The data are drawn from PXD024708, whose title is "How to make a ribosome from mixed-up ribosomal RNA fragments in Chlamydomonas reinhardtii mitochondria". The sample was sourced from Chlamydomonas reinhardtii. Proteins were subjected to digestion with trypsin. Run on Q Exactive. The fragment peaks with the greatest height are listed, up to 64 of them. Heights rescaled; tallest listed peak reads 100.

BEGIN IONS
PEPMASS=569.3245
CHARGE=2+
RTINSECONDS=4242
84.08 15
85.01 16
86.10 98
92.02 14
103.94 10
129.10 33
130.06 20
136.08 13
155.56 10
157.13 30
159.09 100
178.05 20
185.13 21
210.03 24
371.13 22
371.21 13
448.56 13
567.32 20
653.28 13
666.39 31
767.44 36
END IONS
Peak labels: 567.32 [y4], 666.39 [y5], 767.44 [y6], 185.13 [b2], 371.21 [b3], 129.10 [y1-H2O], 157.13 [a2], 84.08 [imm(K-NH3)], 86.10 [imm(L/I)], 136.08 [imm(Y)], 159.09 [imm(W)]
Leading candidate: LAWTVTYRK
P(correct): 0.99
Mods: none
Calculated mass: 1136.6342 Da
Error: +0.2 ppm
Source protein: Large ribosomal subunit protein eL24-related N-terminal domain-containing protein (CHLRE_09g391097v5, A0A2K3DE61)
Location: 75-83
Observed mass: 1136.634 Da
Residues whose order the peaks leave open: L1-A2, T6-K9